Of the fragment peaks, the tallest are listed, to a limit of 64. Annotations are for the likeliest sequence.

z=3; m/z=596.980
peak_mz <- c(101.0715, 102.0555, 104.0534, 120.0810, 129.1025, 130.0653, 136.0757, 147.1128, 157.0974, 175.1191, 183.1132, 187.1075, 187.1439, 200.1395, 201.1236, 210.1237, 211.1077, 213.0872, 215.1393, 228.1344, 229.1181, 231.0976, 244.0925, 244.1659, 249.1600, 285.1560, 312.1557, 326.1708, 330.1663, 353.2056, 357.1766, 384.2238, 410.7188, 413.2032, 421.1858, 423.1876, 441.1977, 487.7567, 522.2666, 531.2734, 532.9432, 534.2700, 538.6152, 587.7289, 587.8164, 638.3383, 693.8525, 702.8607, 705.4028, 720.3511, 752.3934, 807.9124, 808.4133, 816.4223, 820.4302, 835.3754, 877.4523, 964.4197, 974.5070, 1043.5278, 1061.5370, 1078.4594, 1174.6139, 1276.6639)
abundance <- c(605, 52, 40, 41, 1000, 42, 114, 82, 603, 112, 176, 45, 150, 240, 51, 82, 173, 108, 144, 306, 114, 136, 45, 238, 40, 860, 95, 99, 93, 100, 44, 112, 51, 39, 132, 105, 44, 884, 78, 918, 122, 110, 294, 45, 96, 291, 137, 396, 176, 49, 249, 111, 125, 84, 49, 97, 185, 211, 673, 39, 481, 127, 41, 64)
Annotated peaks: 147.1128 y1, 244.1659 y2, 705.4028 y6, 353.2056 y6^2, 820.4302 y7, 410.7188 y7^2, 877.4523 y8, 974.5070 y9, 487.7567 y9^2, 1061.5370 y10, 531.2734 y10^2, 1174.6139 y11, 587.8164 y11^2, 638.3383 y12^2, 702.8607 y13^2, 752.3934 y14^2, 816.4223 y15^2, 157.0974 b2, 285.1560 b3, 384.2238 b4, 1043.5278 y10-H2O, 522.2666 y10-H2O^2, 693.8525 y13-H2O^2, 807.9124 y15-NH3^2, 129.1025 a2, 183.1132 internal IS-H2O, 187.1439 internal TI-CO, 200.1395 internal VQ-CO, 201.1236 internal IS, 211.1077 internal VE-H2O, 213.0872 internal ET-H2O, 215.1393 internal TI, 228.1344 internal VQ, 229.1181 internal VE, 231.0976 internal ET, 312.1557 internal VET-H2O, 330.1663 internal VET, 357.1766 internal QVE, 101.0715 Imm-Q, 102.0555 Imm-E, 120.0810 Imm-F, 808.4133 y15-NH3^2 M+1
Sequence: GVQVETISPGDGRTFPK with an M+1 precursor
Estimated probability: 90%
Could also be: -
Formula: C78H126N22O26 | Cleavages seen: 12 of 16 | Protein: Peptidyl-prolyl cis-trans isomerase FKBP1A (FKBP1A, P62942) | Position in protein: 2-18 | Protein's organism: Homo sapiens | Measured neutral mass: 1787.918 Da (M+1 peak) | Order not fixed by the main ion series: G1-V2, G12-F15

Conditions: Source species: Homo sapiens. Conditions of this sample: strain: K562; material: cytoplasmic fraction; extract: total protein; method: nanoLC-MS/MS Q Exactive Plus, data-dependent. Enzyme used for proteolysis: trypsin. Fragmentation technique: HCD.